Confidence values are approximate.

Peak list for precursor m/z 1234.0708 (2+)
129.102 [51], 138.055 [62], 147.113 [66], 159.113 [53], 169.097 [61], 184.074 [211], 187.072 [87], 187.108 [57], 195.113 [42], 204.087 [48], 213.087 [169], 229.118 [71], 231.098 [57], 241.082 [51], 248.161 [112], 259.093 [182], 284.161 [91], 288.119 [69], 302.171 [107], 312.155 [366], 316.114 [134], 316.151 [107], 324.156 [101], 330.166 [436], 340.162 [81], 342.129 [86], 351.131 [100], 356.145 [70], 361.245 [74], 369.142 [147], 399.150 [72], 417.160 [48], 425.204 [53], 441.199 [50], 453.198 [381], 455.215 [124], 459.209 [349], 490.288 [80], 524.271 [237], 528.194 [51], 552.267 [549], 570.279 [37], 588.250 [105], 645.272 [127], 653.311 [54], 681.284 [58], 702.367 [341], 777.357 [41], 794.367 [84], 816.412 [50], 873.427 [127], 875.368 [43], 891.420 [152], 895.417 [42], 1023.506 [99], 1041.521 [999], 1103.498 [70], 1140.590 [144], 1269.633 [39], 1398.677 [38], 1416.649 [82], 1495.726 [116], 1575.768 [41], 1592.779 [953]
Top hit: [+42.0106]-TSVEEGETPPEEVPAGNPDELTK 0.99
Chemical formula: C104H163N25O44
Calculated monoisotopic mass: 2466.1286 Da
Error: -0.6 ppm
Share of listed intensity explained: 82%
Observed mass: 2466.127 Da
Residues whose order the peaks leave open: T1-S2, E7-T8, P14-A15, P18-D19
Fragment ions: y(1) = 147.113, y(2) = 248.161, y(3) = 361.245, y(4) = 490.288, y(6) = 702.367, y(7) = 816.412, y(8) = 873.427, y(10) = 1041.521, y(11) = 1140.590, y(12) = 1269.633, y(13) = 1398.677, y(14) = 1495.726, y(15) = 1592.779, b(2) = 231.098, b(3) = 330.166, b(4) = 459.209, b(5) = 588.250, b(6) = 645.272, b(8) = 875.368, y(1)-H2O = 129.102, y(10)-H2O = 1023.506, y(15)-NH3 = 1575.768, b(2)-H2O = 213.087, b(3)-H2O = 312.155, b(4)-H2O = 441.199, a(3) = 302.171, int. SV-CO = 159.113, int. PA = 169.097, int. EG = 187.072, int. SV = 187.108, int. PP = 195.113, int. VE = 229.118, int. EE-H2O = 241.082, int. EE = 259.093, int. GET = 288.119, int. EEG = 316.114, int. SVE = 316.151, int. PPE = 324.156, int. PAGN = 340.162, int. PDE = 342.129, int. PEE = 356.145, int. EGET = 417.160, int. ETPP = 425.204, int. PPEE = 453.198, int. PEEV = 455.215, int. PPEEV = 552.267

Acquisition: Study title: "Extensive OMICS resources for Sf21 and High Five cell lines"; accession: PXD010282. Species in the dataset: Spodoptera frugiperda and Trichoplusia ni. Sample conditions: strain: Sf21; material: cells; extract: tryptic peptides, high pH reversed-phase prefractionated; method: MaxQuant Andromeda peak list, HCD FTMS. Proteolysis: trypsin. These are deconvoluted peaks, so an ion of higher charge, the precursor included, can appear at its 1+ m/z.